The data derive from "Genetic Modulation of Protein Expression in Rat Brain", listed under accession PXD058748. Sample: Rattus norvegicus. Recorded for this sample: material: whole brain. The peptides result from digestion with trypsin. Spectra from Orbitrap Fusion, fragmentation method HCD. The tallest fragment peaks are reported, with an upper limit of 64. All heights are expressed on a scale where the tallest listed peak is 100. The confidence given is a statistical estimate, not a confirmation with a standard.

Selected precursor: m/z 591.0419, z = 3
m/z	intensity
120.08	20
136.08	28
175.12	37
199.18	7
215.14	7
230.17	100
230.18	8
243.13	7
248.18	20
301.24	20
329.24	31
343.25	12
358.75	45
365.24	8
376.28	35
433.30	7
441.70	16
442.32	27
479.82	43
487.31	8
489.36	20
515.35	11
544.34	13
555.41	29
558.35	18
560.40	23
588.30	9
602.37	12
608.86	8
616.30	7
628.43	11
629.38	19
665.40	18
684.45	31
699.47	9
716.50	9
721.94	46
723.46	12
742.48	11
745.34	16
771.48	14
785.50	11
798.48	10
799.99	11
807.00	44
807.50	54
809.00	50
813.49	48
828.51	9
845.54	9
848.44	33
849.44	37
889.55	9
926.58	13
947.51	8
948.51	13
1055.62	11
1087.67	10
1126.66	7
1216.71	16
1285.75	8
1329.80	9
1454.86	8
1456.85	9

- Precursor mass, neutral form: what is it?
  Neutral mass: 1770.104 Da; formula: (m/z − 1.00728) × 3.

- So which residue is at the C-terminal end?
  R, arginine.

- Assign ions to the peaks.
  175.12 -> y1; 215.14 -> int LE-CO; 230.17 -> intact tag; 243.13 -> int LE; 301.24 -> a1; 329.24 -> b1; 358.75 -> y4++; 442.32 -> b2; 479.82 -> y6++; 515.35 -> y2-NH3; 544.34 -> y7++; 555.41 -> b3; 608.86 -> y8++; 628.43 -> y3-NH3; 665.40 -> y9++; 684.45 -> b4; 699.47 -> y4-NH3; 716.50 -> y4; 721.94 -> y10++; 785.50 -> a5; 813.49 -> b5; 828.51 -> y5-NH3; 845.54 -> y5; 926.58 -> b6; 1055.62 -> b7; 1087.67 -> y7; 1126.66 -> b8; 1216.71 -> y8; 1329.80 -> y9

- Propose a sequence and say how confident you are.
  (tmt)-VLLEELEALK(tmt)R [99%]